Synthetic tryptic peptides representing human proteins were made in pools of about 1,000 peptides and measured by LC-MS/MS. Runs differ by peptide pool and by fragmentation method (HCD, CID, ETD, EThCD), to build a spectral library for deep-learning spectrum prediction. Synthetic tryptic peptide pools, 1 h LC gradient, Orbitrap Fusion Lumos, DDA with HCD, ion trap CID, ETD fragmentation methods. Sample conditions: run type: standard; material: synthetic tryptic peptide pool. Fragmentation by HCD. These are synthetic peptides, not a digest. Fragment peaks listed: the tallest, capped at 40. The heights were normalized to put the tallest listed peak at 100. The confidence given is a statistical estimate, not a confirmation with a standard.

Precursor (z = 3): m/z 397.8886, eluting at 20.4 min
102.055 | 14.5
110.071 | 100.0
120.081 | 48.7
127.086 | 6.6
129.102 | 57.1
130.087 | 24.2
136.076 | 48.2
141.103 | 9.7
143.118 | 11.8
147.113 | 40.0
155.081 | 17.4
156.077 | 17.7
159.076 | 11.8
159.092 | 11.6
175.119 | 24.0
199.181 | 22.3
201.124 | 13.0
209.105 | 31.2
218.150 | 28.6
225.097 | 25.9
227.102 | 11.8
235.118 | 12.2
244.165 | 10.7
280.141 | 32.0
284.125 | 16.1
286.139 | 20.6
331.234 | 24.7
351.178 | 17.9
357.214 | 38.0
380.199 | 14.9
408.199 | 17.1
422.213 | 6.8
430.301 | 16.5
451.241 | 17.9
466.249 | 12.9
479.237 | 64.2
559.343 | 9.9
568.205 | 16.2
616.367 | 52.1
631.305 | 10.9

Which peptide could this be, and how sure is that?
1. AHAAAGPGEVLAK | 99%

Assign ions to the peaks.
m/z 102.055: immonium E
m/z 110.071: immonium H
m/z 127.086: int GP-CO
m/z 129.102: y1-H2O
m/z 130.087: y1-NH3
m/z 147.113: y1
m/z 155.081: int GP
m/z 201.124: y2-NH3
m/z 209.105: b2
m/z 218.150: y2
m/z 280.141: b3
m/z 284.125: int PGE
m/z 286.139: int GEV
m/z 331.234: y3
m/z 351.178: b4
m/z 357.214: y7++
m/z 422.213: b5
m/z 430.301: y4
m/z 451.241: a6
m/z 479.237: b6
m/z 559.343: y5
m/z 616.367: y6

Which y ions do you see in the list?
y1, y2, y3, y4, y5, y6 and y7.

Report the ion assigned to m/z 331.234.
The annotation at m/z 331.234 is y3, which stands for the last 3 residues (LAK), charge 1+.